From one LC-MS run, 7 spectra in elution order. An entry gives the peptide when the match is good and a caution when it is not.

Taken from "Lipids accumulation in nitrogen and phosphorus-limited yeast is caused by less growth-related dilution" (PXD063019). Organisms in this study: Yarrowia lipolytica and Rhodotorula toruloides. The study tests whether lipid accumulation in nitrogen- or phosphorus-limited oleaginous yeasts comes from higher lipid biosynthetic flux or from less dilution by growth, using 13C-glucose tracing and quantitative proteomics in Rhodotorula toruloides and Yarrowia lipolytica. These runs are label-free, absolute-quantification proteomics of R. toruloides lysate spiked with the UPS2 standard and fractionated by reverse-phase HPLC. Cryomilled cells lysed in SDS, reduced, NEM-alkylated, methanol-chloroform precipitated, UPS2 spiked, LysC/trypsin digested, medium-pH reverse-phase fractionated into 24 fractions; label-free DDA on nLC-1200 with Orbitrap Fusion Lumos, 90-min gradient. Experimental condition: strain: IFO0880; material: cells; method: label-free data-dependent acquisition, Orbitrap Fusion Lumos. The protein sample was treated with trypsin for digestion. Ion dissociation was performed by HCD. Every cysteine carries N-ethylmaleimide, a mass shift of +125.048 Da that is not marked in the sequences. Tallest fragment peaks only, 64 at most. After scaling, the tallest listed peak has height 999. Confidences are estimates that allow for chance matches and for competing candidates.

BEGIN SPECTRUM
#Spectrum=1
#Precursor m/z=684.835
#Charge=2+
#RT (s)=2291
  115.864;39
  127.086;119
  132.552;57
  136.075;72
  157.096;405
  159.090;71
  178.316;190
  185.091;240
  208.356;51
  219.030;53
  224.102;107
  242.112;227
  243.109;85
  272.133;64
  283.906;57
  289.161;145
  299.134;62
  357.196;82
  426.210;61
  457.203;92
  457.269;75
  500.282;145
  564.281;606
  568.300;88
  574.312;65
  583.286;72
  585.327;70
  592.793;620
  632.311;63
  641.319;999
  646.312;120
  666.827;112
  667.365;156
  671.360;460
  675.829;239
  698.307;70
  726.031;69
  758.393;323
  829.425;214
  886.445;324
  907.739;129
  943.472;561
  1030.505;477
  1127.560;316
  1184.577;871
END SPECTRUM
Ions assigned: 289.161 y2 +NR, 574.312 y4 +WV, 671.360 y5 +P, 758.393 y6 +S, 829.425 y7 +A, 886.445 y8 +G, 943.472 y9 +G, 1030.505 y10 +S, 1127.560 y11 +P, 564.281 y11++, 1184.577 y12 +G, 592.793 y12++, 641.319 y13++ +P, 185.091 b2 +SP, 242.112 b3 +G, 698.307 b9, 272.133 y2-NH3, 632.311 y13-H2O++, 224.102 b3-H2O, 157.096 a2, 675.829 parent-H2O++, 299.134 internal GPSG, 457.203 internal PSGGAS, 159.090 immonium W
Peptide call: SPGPSGGASPWVNR [99%]
Formula: C59H89N19O19 | Calculated mass: 1367.6582 Da | Observed mass: 1367.655 Da

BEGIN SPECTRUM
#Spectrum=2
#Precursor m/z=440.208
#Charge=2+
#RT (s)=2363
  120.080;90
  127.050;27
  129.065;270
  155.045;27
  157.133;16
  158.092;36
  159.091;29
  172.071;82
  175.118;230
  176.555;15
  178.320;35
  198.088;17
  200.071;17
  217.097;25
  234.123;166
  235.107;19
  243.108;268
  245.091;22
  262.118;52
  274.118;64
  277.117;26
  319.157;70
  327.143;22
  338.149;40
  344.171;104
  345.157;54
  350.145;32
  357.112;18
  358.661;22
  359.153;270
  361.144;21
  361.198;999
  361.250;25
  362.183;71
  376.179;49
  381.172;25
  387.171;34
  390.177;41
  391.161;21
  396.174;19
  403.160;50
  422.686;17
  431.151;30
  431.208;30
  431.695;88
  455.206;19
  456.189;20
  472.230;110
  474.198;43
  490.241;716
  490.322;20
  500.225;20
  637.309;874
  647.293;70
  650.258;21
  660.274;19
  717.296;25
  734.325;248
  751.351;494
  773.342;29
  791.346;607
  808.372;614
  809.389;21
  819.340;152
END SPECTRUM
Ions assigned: 175.118 y1 +R, 361.198 y2 +W, 490.241 y3 +E, 637.309 y4 +F, 319.157 y4++, 751.351 y5 +N, 376.179 y5++, 808.372 y6 +G, 129.065 b2 +AG, 243.108 b3 +N, 390.177 b4 +F, 158.092 y1-NH3, 344.171 y2-NH3, 472.230 y3-H2O, 734.325 y5-NH3, 791.346 y6-NH3, 396.174 y6-NH3++, 362.183 a4, 431.695 parent-NH3++, 172.071 internal GN, 234.123 internal NF-CO, 262.118 internal NF, 277.117 internal FE, 391.161 internal NFE, 120.080 immonium F, 159.091 immonium W
Peptide call: AGNFEWR [99%]
Formula: C40H54N12O11 | Calculated mass: 878.4035 Da | Observed mass: 878.401 Da

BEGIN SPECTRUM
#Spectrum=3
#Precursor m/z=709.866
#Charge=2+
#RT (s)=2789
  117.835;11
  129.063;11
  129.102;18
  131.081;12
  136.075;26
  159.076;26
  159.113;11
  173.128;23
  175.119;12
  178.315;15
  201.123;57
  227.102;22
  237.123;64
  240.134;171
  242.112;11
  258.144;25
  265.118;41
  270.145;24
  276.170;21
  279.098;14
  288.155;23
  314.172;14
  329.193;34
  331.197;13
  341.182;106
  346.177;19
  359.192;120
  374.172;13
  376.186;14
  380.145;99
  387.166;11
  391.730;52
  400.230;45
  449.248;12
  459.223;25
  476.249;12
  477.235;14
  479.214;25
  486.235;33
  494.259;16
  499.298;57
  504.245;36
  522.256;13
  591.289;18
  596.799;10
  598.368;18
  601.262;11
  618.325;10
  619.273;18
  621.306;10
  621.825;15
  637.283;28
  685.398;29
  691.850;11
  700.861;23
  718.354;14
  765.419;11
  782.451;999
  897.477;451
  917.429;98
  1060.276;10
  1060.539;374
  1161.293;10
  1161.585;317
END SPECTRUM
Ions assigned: 175.119 y1 +R, 329.193 y3 +GP, 400.230 y4 +A, 499.298 y5 +V, 598.368 y6 +V, 685.398 y7 +S, 782.451 y8 +P, 391.730 y8++, 897.477 y9 +D, 449.248 y9++, 1060.539 y10 +Y, 1161.585 y11 +T, 159.076 b2 +AS, 258.144 b3 +V, 359.192 b4 +T, 522.256 b5 +Y, 637.283 b6 +D, 765.419 y8-NH3, 621.825 y12-H2O++, 240.134 b3-H2O, 341.182 b4-H2O, 504.245 b5-H2O, 619.273 b6-H2O, 131.081 a2, 331.197 a4, 494.259 a5, 700.861 parent-H2O++, 173.128 internal VT-CO, 201.123 internal VT, 237.123 internal TY-CO, 265.118 internal TY, 270.145 internal SVT-H2O, 279.098 internal YD, 288.155 internal SVT, 380.145 internal TYD, 479.214 internal VTYD, 136.075 immonium Y
Peptide call: ASVTYDPSVVAGPR [99%]
Formula: C62H99N17O21 | Calculated mass: 1417.7201 Da | Observed mass: 1417.717 Da

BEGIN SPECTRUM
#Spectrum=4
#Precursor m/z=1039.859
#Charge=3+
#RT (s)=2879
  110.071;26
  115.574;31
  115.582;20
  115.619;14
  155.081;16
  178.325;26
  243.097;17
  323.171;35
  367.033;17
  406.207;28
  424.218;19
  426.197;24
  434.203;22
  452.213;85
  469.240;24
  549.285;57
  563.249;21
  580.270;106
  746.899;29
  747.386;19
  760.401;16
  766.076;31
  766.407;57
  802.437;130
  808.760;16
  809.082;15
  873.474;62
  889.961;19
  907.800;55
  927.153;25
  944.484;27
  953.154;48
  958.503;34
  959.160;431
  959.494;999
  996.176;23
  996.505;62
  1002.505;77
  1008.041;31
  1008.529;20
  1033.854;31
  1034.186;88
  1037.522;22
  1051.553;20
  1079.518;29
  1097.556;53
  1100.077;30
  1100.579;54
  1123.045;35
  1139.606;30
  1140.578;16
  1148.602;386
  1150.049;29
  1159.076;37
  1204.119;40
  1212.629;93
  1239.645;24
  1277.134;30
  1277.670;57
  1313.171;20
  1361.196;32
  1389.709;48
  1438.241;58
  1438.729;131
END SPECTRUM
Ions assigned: 802.437 y8, 873.474 y9 +A, 1097.556 y11 +HS, 549.285 y11++, 1239.645 y13 +AA, 746.899 y16++ +PGV, 1008.041 y21++, 1051.553 y22++ +S, 1100.077 y23++ +P, 1148.602 y24++ +P, 1212.629 y25++ +Q, 1361.196 y28++ +PAE, 1389.709 y29++ +G, 1438.241 y30++ +P, 959.160 y30+++, 243.097 b2 +[+42.0106]-AE, 1079.518 b22++, 1123.045 b23++ +S, 1139.606 y24-H2O++, 1204.119 y25-NH3++, 1150.049 b24-NH3++, 1033.854 parent-H2O+++, 1034.186 parent-NH3+++, 323.171 internal QPP, 424.218 internal PATPG, 426.197 internal PAEQ, 452.213 internal EQPP, 580.270 internal PGPAEQ, 110.071 immonium H, 959.494 y30+++ isotope, 1100.579 y23++ isotope
Peptide call: [+42.0106]-AEPGPAEQPPSPRPATPGVAAHSAPSGSLVSR [90%]
Formula: C134H213N41O45 | Calculated mass: 3116.5639 Da | Observed mass: 3116.555 Da

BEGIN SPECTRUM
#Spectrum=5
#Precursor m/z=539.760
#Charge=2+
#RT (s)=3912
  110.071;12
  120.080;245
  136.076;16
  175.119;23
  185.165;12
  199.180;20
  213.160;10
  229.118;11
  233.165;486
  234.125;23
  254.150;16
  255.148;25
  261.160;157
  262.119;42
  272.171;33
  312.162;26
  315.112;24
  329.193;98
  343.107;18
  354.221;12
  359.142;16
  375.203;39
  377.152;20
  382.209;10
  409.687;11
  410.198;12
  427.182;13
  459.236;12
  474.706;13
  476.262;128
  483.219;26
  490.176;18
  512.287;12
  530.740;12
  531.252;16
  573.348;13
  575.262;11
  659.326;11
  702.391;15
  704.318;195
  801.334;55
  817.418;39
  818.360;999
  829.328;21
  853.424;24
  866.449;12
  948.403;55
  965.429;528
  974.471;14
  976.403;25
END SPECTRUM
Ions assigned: 175.119 y1 +R, 272.171 y2 +P, 329.193 y3 +G, 476.262 y4 +F, 704.318 y5 +C, 818.360 y6 +N, 409.687 y6++, 965.429 y7 +F, 483.219 y7++, 261.160 b2 +IF, 375.203 b3 +N, 255.148 y2-NH3, 459.236 y4-NH3, 801.334 y6-NH3, 948.403 y7-NH3, 474.706 y7-NH3++, 233.165 a2, 531.252 parent-NH3++, 234.125 internal FN-CO, 262.119 internal FN, 315.112 internal NC-CO, 343.107 internal NC, 490.176 internal FNC, 120.080 immonium F
Peptide call: IFNCFGPR [99%]
Formula: C50H71N13O12S | Calculated mass: 1077.5066 Da | Observed mass: 1077.505 Da

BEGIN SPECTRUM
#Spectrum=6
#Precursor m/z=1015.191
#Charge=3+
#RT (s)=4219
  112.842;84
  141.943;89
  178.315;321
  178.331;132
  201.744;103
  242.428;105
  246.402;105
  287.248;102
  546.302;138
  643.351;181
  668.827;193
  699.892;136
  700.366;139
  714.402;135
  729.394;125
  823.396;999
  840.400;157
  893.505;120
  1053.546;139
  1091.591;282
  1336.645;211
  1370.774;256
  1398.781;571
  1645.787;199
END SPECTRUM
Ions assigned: 840.400 y8, 1336.645 y12, 668.827 y12++, 1645.787 y15 +PPD, 823.396 y15++, 1091.591 b11, 546.302 b11++, 643.351 b13++ +PP, 1398.781 b14 +L, 699.892 b14++
Peptide call: ARPLGNPLSQGPPLPPDPYHVATFSETGK [60%] or another sequence or form [40%]
Observed mass: 3042.551 Da

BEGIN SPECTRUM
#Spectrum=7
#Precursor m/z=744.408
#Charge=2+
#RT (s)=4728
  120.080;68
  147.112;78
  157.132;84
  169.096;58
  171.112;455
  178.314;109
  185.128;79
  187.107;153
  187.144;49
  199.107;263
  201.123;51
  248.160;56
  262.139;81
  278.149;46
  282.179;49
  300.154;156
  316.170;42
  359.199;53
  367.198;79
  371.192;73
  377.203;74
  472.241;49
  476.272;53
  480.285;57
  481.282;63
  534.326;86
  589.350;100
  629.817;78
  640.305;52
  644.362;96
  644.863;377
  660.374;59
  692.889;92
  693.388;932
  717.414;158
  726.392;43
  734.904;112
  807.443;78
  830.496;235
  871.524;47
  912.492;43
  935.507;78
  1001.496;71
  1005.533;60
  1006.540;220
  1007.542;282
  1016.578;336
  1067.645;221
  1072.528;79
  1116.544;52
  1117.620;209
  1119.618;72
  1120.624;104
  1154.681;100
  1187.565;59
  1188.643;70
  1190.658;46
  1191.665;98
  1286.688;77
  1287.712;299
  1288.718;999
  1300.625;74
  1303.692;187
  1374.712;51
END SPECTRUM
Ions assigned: 147.112 y1 +K, 248.160 y2 +T, 377.203 y3 +E, 476.272 y4 +V, 589.350 y5 +L, 717.414 y6 +Q, 830.496 y7 +I, 1016.578 y8 +W, 1117.620 y9 +T, 1188.643 y10 +A, 1303.692 y11 +D, 1374.712 y12 +A, 185.128 b2 +LA, 300.154 b3 +D, 371.192 b4 +A, 472.241 b5 +T, 640.305 b6-H2O, 157.132 a2
Peptide call: LADATWIQLVETK [99%]
Formula: C68H110N16O21 | Calculated mass: 1486.8031 Da | Observed mass: 1486.801 Da